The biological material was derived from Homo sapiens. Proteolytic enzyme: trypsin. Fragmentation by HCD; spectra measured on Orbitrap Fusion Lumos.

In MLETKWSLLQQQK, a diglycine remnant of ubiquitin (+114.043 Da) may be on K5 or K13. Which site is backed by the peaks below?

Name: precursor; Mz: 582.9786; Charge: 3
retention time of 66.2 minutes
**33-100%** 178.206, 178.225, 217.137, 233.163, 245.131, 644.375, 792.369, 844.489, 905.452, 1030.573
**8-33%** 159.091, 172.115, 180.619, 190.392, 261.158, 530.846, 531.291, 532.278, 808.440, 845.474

What is seen for y5+ at 644.375, y7+ at 844.489 and y8+ at 1030.573 fits K5 and does not fit K13. The modification sits at K5, so the peptide is MLETK[+114.0429]WSLLQQQK.

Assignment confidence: near certain
Peak assignments:
mz,ion
531.291,y4+
644.375,y5+
844.489,y7+
1030.573,y8+
808.440,y12++
245.131,b2+
217.137,a2+
159.091,W immonium